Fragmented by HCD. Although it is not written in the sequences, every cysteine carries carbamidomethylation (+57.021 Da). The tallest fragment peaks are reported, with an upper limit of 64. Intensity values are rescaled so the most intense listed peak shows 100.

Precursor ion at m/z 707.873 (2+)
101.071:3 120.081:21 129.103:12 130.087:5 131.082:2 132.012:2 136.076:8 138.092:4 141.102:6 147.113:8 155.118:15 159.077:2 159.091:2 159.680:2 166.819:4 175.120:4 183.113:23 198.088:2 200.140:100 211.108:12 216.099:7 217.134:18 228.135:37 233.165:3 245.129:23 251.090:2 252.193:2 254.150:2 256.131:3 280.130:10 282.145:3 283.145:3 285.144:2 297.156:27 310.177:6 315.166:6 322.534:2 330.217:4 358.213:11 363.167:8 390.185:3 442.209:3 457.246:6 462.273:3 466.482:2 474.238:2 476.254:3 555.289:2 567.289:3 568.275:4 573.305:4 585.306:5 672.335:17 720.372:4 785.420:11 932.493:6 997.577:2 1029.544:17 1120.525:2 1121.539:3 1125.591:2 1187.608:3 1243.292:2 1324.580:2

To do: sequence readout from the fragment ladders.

The precursor appears at m/z 707.873 with charge 2+; its neutral mass is 1413.731 Da.

With water plus a proton (19.018) as the starting point, the y ladder from the C-terminus reads:
y1 147.113: +128.095 = K
y2 310.177: +163.064 = Y
y3 457.246: +147.069 = F
y4 585.306: +128.060 = Q
y5 672.335: +87.029 = S
y6 785.420: +113.085 = L/I
y7 932.493: +147.073 = F
y8 1029.544: +97.051 = P
y10 1187.608: +158.064 = a gap that fits A + S, or G + T (order open)
What is left from the last y ion to MH+: 227.13 = a gap that fits A + R, or L/I + N, or Q + V (order open)

Reading the b ions from the N-terminus, with a proton (1.007) as the start:
b2 228.135: +227.128 = a gap that fits A + R, or L/I + N, or Q + V (order open)
b3 315.166: +87.031 = S

Across the two ladders, b 315.166 to the complement of y 1029.544: 71.04 = A

Partial sequence: [227.128 Da]SAPFLSQFYK. Any L could be I.

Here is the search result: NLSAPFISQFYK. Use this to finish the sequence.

227.128 = NL (calculated 227.127)
Whole peptide: calculated 1413.729 Da, measured 1413.731.

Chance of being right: 99%
Fragment matches: Q immonium 101.071, F immonium 120.081, y1-H2O 129.103, y1-NH3 130.087, SA-CO internal 131.082, Y immonium 136.076, y1 147.113, SA internal 159.077, SQ-H2O internal 198.088, a2 200.140, b2-NH3 211.108, SQ internal 216.099, PF-CO internal 217.134, b2 228.135, PF internal 245.129, SAP internal 256.131, b3-H2O 297.156, y2 310.177, b3 315.166, PFI internal 358.213, SQF internal 363.167, y3 457.246, FISQ internal 476.254, y4-NH3 568.275, PFISQ internal 573.305, y4 585.306, y5 672.335, PFISQF internal 720.372, y6 785.420, y7 932.493, y8 1029.544, y10 1187.608